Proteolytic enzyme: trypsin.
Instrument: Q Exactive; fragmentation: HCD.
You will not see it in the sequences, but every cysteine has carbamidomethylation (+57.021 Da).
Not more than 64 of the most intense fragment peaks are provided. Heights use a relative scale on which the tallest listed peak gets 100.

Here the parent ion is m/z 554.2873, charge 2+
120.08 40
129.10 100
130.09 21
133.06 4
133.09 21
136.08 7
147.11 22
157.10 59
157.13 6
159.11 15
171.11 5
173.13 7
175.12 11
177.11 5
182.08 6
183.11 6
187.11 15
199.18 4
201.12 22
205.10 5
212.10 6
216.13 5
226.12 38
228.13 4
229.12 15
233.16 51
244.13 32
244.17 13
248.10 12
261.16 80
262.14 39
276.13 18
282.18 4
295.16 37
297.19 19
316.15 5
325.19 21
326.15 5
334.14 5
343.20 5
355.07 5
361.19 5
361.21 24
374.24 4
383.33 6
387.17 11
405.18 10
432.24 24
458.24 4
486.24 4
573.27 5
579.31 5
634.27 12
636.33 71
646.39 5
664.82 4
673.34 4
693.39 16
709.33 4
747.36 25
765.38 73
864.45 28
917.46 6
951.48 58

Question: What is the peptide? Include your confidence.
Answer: (+43.01)-LSVEGFAVDK
How sure: 90%

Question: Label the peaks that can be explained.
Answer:
ion	m/z
F immonium	120.08
a1	129.10
y1-17	130.09
y1	147.11
b1	157.10
internal SV-28	159.11
internal AV	171.11
internal SV	187.11
internal VE-28	201.12
internal GF	205.10
a2	216.13
b2-18	226.12
internal VE	229.12
b2	244.13
y2	262.14
internal GFA	276.13
internal SVE	316.15
b3-18	325.19
internal EGF	334.14
b3	343.20
y3	361.21
internal EGFA	405.18
y4	432.24
y5	579.31
y6	636.33
b7	747.36
y7	765.38
y8	864.45
y9	951.48

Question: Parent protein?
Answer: Puromycin-sensitive aminopeptidase (NPEPPS, P55786), residues 854 to 863.